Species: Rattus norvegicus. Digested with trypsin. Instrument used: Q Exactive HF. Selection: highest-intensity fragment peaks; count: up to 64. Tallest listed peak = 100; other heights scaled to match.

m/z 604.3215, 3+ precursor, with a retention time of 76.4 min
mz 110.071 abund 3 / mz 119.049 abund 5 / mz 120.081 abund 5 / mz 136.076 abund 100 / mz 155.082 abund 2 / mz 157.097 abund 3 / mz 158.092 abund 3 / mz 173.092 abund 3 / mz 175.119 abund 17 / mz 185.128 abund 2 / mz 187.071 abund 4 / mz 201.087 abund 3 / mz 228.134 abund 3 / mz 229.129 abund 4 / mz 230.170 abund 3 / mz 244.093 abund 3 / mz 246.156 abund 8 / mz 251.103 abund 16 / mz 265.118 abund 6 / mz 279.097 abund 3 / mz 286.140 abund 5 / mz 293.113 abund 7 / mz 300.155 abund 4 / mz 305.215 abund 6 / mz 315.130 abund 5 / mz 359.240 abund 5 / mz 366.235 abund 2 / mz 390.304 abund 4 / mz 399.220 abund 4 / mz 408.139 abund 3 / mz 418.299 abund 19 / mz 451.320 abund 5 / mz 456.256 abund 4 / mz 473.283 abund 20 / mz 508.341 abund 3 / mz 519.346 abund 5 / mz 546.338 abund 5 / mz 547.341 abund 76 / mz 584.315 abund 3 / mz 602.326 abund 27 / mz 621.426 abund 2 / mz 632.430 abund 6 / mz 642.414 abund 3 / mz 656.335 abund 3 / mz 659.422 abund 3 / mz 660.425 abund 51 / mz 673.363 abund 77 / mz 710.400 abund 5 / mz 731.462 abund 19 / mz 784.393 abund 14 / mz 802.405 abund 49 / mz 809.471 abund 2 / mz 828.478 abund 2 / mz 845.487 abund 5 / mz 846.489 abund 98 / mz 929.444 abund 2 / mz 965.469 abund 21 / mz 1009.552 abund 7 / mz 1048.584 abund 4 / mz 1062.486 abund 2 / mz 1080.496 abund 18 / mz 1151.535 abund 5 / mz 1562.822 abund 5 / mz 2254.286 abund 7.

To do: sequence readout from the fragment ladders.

For precursor m/z 604.3215 and charge 3+: neutral mass 1809.943 Da.

The y ladder begins at 19.018 (water plus a proton) and is read from the C-terminus:
y1 175.119: +156.101 = R
y2 246.156: +71.037 = A
y3 359.240: +113.084 = L/I
y4 473.283: +114.043 = N
y5 602.326: +129.043 = E
y6 673.363: +71.037 = A
y7 802.405: +129.042 = E
y8 965.469: +163.064 = Y
y9 1080.496: +115.027 = D
y10 1151.535: +71.039 = A
Last y ion to whole peptide (MH+): 659.41 = an open gap

b series, N-terminal end first, starting from the mass of a proton (1.007):
b1 418.299: +417.292 = L/I with the terminal +304.21
b2 547.341: +129.042 = E
b3 660.425: +113.084 = L/I
b4 731.462: +71.037 = A
b5 846.489: +115.027 = D
b6 1009.552: +163.063 = Y

Peptide matched to the spectrum: [TMTpro]-LELADYEAENLAR, computed mass 1809.943 Da. Note that the steps do not separate L from I.

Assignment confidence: 99%
Ion assignments:
* 136.076 = imm. Y
* 158.092 = y1-NH3
* 173.092 = internal EA-CO
* 175.119 = y1
* 185.128 = internal LA
* 187.071 = internal AD
* 201.087 = internal EA
* 228.134 = internal NL
* 229.129 = y2-NH3
* 244.093 = internal EN
* 246.156 = y2
* 251.103 = internal DY-CO
* 265.118 = internal YE-CO
* 279.097 = internal DY
* 293.113 = internal YE
* 300.155 = internal LAD
* 305.215 = intact tag
* 315.130 = internal AEN
* 359.240 = y3
* 390.304 = a1
* 408.139 = internal DYE
* 418.299 = b1
* 456.256 = y4-NH3
* 473.283 = y4
* 519.346 = a2
* 547.341 = b2
* 584.315 = y5-H2O
* 602.326 = y5
* 632.430 = a3
* 642.414 = b3-H2O
* 656.335 = y6-NH3
* 660.425 = b3
* 673.363 = y6
* 731.462 = b4
* 784.393 = y7-H2O
* 802.405 = y7
* 828.478 = b5-H2O
* 846.489 = b5
* 965.469 = y8
* 1009.552 = b6
* 1062.486 = y9-H2O
* 1080.496 = y9
* 1151.535 = y10